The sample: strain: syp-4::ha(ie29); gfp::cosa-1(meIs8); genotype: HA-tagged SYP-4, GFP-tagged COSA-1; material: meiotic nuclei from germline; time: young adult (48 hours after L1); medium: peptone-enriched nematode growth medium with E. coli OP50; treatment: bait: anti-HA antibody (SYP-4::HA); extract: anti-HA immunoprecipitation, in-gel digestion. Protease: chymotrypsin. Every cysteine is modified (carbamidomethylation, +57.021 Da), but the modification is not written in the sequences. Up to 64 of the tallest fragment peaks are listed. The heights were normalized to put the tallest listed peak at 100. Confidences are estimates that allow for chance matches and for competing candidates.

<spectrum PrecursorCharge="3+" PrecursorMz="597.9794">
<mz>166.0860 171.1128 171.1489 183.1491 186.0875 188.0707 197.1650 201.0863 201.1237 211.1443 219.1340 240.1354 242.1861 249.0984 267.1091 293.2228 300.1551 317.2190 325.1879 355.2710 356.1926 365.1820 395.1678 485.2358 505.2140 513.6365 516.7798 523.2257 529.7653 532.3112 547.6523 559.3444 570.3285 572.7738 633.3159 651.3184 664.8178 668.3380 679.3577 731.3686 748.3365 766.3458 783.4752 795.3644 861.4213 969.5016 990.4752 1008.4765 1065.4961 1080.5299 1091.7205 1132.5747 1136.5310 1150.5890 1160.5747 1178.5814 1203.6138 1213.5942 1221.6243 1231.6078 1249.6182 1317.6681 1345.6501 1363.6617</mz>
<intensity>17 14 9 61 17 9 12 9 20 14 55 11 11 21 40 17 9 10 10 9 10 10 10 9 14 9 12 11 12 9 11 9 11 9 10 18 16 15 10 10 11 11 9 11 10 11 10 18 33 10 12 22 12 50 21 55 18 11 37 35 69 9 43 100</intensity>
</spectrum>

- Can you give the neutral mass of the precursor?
  Multiplying (m/z − 1.00728) by 3 gives a neutral mass of 1790.916 Da.

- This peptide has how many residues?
  Length: 16 residues.

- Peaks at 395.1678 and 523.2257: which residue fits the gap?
  The gap equals 128.0579 and corresponds to glutamine (Q), which has a residue mass of 128.0586.

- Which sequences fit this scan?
  EHQQKDLEGLANPIIS (0.99)

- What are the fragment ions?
  219.1340 y2, 267.1091 b2, 395.1678 b3, 523.2257 b4, 651.3184 b5, 766.3458 b6, 1008.4765 b8, 1065.4961 b9, 1178.5814 b10, 1249.6182 b11, 1363.6617 b12, 201.1237 y2-H2O, 249.0984 b2-H2O, 505.2140 b4-H2O, 633.3159 b5-H2O, 748.3365 b6-H2O, 861.4213 b7-H2O, 1160.5747 b10-H2O, 1231.6078 b11-H2O, 1345.6501 b12-H2O, 1150.5890 a10, 1221.6243 a11, 171.1128 int(GL), 183.1491 int(PI-CO), 186.0875 int(AN), 211.1443 int(PI), 300.1551 int(LEG), 325.1879 int(NPI), 356.1926 int(GLAN)